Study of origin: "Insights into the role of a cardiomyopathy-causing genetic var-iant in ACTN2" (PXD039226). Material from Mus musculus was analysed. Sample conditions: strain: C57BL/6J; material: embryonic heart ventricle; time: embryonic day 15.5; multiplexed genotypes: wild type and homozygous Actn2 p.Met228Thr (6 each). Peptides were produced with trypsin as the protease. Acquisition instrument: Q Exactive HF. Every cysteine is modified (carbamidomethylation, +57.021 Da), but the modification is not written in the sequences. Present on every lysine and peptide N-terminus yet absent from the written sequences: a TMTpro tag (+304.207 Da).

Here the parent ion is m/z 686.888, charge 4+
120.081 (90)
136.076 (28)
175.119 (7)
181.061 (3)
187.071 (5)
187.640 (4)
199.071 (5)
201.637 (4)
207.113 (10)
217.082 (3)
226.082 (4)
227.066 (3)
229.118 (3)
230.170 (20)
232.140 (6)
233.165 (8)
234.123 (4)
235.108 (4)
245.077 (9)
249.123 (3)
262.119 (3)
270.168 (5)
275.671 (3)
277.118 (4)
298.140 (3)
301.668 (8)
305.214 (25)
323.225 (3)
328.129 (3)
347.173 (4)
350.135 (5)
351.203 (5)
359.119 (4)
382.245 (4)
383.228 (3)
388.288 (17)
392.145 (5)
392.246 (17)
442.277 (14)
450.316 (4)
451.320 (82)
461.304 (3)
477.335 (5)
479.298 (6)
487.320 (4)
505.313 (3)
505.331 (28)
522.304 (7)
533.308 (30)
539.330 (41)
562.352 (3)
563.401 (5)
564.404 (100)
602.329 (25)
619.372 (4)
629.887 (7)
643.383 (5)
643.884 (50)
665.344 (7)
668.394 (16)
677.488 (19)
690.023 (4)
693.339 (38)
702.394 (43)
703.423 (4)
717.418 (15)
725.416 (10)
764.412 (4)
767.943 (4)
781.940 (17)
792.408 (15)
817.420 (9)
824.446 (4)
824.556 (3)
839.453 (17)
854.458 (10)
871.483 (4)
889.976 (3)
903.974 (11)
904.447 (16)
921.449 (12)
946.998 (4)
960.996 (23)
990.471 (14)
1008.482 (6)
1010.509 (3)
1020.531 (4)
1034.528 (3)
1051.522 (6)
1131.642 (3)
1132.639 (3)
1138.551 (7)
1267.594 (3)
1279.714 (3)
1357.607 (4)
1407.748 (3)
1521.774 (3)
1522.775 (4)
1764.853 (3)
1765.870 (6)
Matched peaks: 451.320 (y1); 564.404 (y2); 677.488 (y3); 824.556 (y4); 392.246 (b1); 505.331 (b2); 668.394 (b3); 725.416 (b4); 854.458 (b5); 643.884 (b6++); 717.418 (b7++); 781.940 (b8++); 839.453 (b9++); 903.974 (b10++); 960.996 (b11++); 1034.528 (b12++); 487.320 (b2-H2O); 477.335 (a2); 187.071 (GE internal); 217.082 (ED-CO internal); 227.066 (ED-H2O internal); 234.123 (NF-CO internal); 245.077 (ED internal); 249.123 (FE-CO internal); 262.119 (NF internal); 277.118 (FE internal); 350.135 (YGE internal); 359.119 (DEN internal); 392.145 (FED internal); 562.352 (EK internal); 619.372 (GEK internal); 824.446 (KFED internal); 120.081 (immonium F); 136.076 (immonium Y); 305.214 (whole tag)
Leading candidate: SIYGEKFEDENFILK
P(correct): 0.99
PTMs: only the fixed ones
Share of listed intensity explained: 55%
Bonds covered: 14 of 14
Species: Mus musculus